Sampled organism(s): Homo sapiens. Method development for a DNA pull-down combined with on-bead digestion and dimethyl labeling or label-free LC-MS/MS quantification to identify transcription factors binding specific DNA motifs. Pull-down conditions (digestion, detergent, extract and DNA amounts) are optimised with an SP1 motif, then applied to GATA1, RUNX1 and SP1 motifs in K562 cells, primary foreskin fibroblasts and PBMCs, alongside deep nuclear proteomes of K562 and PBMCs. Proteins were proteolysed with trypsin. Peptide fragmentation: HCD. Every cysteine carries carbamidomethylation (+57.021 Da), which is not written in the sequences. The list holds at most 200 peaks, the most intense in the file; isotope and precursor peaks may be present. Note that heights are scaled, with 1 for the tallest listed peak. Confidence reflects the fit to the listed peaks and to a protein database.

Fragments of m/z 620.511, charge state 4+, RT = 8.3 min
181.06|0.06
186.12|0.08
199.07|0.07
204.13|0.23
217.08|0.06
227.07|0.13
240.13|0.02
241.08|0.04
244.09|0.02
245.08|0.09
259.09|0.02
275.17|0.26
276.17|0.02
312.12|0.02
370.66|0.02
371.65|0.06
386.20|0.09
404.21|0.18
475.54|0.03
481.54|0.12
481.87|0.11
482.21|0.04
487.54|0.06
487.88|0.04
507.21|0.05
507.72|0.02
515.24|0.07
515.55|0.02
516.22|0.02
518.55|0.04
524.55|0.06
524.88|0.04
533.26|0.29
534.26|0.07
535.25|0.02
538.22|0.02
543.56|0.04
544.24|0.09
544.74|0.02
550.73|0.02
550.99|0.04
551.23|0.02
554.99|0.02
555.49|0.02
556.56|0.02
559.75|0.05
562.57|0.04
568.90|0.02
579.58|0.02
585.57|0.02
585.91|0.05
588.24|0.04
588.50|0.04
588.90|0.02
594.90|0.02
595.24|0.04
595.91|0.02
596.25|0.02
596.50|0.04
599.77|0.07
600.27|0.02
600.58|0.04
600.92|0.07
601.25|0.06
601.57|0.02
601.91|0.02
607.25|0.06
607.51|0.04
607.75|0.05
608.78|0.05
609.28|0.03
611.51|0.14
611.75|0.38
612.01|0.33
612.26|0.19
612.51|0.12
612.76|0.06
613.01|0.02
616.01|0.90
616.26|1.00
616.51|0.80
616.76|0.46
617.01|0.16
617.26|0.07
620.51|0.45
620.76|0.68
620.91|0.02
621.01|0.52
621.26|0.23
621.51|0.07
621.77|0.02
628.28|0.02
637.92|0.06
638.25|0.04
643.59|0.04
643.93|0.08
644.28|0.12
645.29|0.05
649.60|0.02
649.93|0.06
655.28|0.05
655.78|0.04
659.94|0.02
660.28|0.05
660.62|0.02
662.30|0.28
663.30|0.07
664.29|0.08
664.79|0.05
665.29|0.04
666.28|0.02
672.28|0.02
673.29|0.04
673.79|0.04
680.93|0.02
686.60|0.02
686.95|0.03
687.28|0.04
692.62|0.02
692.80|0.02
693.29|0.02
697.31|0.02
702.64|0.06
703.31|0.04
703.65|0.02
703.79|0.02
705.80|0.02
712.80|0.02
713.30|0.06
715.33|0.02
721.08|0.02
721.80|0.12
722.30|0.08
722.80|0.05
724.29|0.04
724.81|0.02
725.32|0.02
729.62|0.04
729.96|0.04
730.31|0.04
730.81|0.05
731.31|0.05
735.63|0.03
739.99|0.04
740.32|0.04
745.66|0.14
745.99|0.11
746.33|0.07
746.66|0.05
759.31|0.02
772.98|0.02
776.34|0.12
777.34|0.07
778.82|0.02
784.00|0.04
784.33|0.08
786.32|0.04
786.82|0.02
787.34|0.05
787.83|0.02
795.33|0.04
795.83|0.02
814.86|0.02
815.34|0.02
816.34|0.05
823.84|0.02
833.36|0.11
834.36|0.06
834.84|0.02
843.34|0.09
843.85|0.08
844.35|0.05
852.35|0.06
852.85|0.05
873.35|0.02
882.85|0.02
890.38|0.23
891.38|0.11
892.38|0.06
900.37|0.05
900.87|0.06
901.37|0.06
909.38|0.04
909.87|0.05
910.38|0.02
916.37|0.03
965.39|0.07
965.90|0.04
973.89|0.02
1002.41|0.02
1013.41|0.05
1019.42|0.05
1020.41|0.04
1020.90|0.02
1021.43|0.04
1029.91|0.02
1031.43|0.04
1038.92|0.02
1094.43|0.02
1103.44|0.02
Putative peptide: EDEKEREDGKEDEGGNEEEAGK
Match probability: 99%
Calculated monoisotopic mass: 2478.0266 Da
Explained intensity: 69%
Protein's organism: Homo sapiens
Measured neutral mass: 2478.015 Da
Ion assignments: 186.12 (y2-H2O); 204.13 (y2); 217.08 (a2); 227.07 (b2-H2O); 241.08 (int EE-H2O); 244.09 (int NE); 245.08 (b2); 259.09 (int EE); 275.17 (y3); 276.17 (y3 isotope); 386.20 (y4-H2O); 404.21 (y4); 487.54 (b12+++); 487.88 (b12+++ isotope); 507.21 (b8-H2O++); 507.72 (b8-H2O++ isotope); 516.22 (b8++); 533.26 (y5); 534.26 (y5 isotope); 599.77 (b10-H2O++); 600.27 (b10-H2O++ isotope); 608.78 (b10++); 609.28 (b10++ isotope); 616.01 (parent-H2O++++); 616.26 (parent-NH3++++); 616.51 (parent-NH3++++ isotope); 616.76 (parent-NH3++++ 2nd isotope); 617.01 (parent-NH3++++ 3rd isotope); 620.51 (parent++++); 620.76 (parent++++ isotope); 621.01 (parent++++ 2nd isotope); 621.26 (parent++++ 3rd isotope); 644.28 (y6-H2O); 649.60 (b17+++); 659.94 (y18+++); 662.30 (y6); 663.30 (y6 isotope); 664.29 (b11-H2O++); 664.79 (b11-H2O++ isotope); 665.29 (b11-H2O++ 2nd isotope); 673.29 (b11++); 673.79 (b11++ isotope); 692.62 (b18+++); 702.64 (y19+++); 721.80 (b12-H2O++); 722.30 (b12-H2O++ isotope); 722.80 (b12-H2O++ 2nd isotope); 724.81 (y14++); 730.81 (b12++); 731.31 (b12++ isotope); 735.63 (b19+++); 745.66 (y20+++); 745.99 (y20+++ isotope); 746.33 (y20+++ 2nd isotope); 746.66 (y20+++ 3rd isotope); 759.31 (b20+++); 776.34 (y7); 777.34 (y7 isotope); 784.00 (y21+++); 784.33 (y21+++ isotope); 786.32 (b13-H2O++); 786.82 (b13-H2O++ isotope); 795.33 (b13++); 795.83 (b13++ isotope); 815.34 (b14-NH3++); 816.34 (y8-NH3); 823.84 (b14++); 833.36 (y8); 834.36 (y8 isotope); 843.34 (b15-H2O++); 843.85 (b15-H2O++ isotope); 844.35 (b15-H2O++ 2nd isotope); 852.35 (b15++); 852.85 (b15++ isotope); 873.35 (y9-NH3); 890.38 (y9); 891.38 (y9 isotope); 892.38 (y9 2nd isotope); 900.37 (b16-H2O++); 900.87 (b16-NH3++); 901.37 (b16-NH3++ isotope); 909.38 (b16++); 916.37 (y17-NH3++); 965.39 (b17-NH3++); 965.90 (b17-NH3++ isotope); 973.89 (b17++); 1013.41 (b8-H2O); 1019.42 (y10); 1029.91 (b18-NH3++); 1031.43 (b8); 1094.43 (b19-NH3++)